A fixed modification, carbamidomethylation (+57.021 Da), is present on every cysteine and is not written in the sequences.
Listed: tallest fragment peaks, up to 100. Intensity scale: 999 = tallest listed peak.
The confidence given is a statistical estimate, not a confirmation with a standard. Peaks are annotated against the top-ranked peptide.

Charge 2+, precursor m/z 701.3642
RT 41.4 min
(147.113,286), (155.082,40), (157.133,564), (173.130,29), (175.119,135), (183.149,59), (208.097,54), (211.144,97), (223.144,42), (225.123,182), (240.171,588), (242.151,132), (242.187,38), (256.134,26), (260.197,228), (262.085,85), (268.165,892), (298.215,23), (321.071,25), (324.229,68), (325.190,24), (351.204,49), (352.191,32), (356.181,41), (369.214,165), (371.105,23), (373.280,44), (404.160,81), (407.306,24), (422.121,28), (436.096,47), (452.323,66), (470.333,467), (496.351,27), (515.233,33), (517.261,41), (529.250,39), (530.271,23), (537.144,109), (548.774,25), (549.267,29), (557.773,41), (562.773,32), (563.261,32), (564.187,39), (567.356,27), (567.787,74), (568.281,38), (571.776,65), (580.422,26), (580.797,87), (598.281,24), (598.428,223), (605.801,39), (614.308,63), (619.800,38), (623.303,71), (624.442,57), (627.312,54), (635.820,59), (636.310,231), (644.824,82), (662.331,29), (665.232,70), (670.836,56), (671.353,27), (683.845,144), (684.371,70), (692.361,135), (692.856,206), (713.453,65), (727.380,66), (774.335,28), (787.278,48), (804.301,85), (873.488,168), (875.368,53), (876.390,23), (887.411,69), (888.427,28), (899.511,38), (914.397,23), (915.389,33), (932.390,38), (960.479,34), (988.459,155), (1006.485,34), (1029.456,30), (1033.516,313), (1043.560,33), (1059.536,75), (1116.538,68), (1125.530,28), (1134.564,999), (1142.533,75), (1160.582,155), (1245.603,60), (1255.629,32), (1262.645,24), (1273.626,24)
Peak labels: y1 +K at 147.113, y2 +L at 260.197, y3 +L at 373.280, y4 +P at 470.333, y5 +K at 598.428, y6 +D at 713.453, y7 +C at 873.488, y8 +C at 1033.516, y8²⁺ at 517.261, y9 +T at 1134.564, y9²⁺ at 567.787, b2 +[Delta:H(2)C(2)]-LQ at 268.165, b3 +T at 369.214, b4 +C at 529.250, b6 +CD at 804.301, b7 +K at 932.390, b8 +P at 1029.456, b8²⁺ at 515.233, b9 +L at 1142.533, b9²⁺ at 571.776, b10 +L at 1255.629, y2-H2O at 242.187, y4-H2O at 452.323, y10-NH3 at 1245.603, y10-NH3²⁺ at 623.303, b3-H2O at 351.204, b3-NH3 at 352.191, b6-NH3 at 787.278, b7-H2O at 914.397, b9-NH3²⁺ at 563.261, b10-NH3²⁺ at 619.800, a2 at 240.171, prec-H2O²⁺ at 692.361, prec-NH3²⁺ at 692.856, internal-PL-CO at 183.149, internal-PL at 211.144, internal-TC at 262.085, internal-CC at 321.071, internal-PLL at 324.229, internal-CDK at 404.160, internal-CCD at 436.096, internal-TCCD at 537.144, internal-CCDK at 564.187
Sequence: [Delta:H(2)C(2)]-LQTCCDKPLLK
Conf.: likely
Observed mass: 1400.714 Da

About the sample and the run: Sample source (organism): Mus musculus. Sample conditions: genotype: wild type; material: platelet releasate; treatment: thrombin 0.5 U/ml; time: 5 min; sex: male. The peptides come from proteins digested with trypsin. Mass spectrometer: Q Exactive HF. Fragmentation method: HCD.